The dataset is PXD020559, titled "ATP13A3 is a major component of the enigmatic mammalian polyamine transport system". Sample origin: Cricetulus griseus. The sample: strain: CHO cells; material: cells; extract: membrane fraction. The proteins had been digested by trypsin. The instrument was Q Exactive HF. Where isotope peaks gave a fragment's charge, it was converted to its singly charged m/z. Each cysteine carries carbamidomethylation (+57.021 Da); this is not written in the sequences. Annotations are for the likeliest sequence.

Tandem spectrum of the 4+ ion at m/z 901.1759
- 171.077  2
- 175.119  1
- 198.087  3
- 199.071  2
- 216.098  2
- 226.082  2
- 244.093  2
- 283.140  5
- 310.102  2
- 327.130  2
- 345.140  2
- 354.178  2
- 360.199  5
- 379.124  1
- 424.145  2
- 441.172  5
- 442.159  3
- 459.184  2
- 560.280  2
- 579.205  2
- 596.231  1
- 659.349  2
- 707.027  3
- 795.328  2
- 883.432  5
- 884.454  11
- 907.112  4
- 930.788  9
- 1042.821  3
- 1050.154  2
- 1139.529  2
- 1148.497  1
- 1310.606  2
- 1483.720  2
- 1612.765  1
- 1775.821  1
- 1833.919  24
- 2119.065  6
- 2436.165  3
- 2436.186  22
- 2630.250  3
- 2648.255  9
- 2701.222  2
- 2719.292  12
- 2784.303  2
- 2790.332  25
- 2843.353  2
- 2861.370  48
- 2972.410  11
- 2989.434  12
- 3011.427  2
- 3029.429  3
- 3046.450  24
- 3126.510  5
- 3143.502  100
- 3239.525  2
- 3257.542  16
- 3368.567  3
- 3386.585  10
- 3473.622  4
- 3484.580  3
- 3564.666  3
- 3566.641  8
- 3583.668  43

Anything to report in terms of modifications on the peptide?
Nope.

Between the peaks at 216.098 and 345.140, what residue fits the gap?
The spacing of 129.042 matches glutamate (E), whose residue mass is 129.043.

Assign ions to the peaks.
3143.502 = y(31); 2861.370 = y(28); 2790.332 = y(27); 1833.919 = y(18); 3046.450 = y(30); 2436.186 = y(23); 3257.542 = y(32); 2719.292 = y(26); 2989.434 = y(29); 884.454 = y(9); 2972.410 = y(29)-NH3; 3386.585 = y(33); 2648.255 = y(25); 930.788 = y(27)+++; 2119.065 = y(20); 283.140 = internal PGQ; 883.432 = y(25)+++; 360.199 = y(4); 3126.510 = y(31)-NH3; 441.172 = b(4)-H2O; 3473.622 = y(34); 907.112 = y(26)+++; 198.087 = b(2)-H2O; 442.159 = b(4)-NH3; 2630.250 = y(25)-H2O; 3368.567 = y(33)-H2O; 3029.429 = y(30)-NH3; 707.027 = y(20)+++; 216.098 = b(2); 560.280 = y(6); 199.071 = b(2)-NH3; 2843.353 = y(28)-H2O; 1483.720 = y(15); 327.130 = b(3)-H2O; 345.140 = b(3); 226.082 = internal EN-H2O; 3239.525 = y(32)-H2O; 2701.222 = b(26)-NH3; 659.349 = y(7); 244.093 = internal EN; 459.184 = b(4); 795.328 = b(8)-NH3; 354.178 = internal PGQA; 1148.497 = b(12)-H2O; 175.119 = y(1); 596.231 = b(6)-NH3

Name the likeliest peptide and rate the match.
QSENPGQAAAPDTTDREPPRPSASQEPQVAEGAGR
Est. probability: 99%

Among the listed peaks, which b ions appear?
b2, b3 and b4.

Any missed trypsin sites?
The number of missed sites is 1: after R16.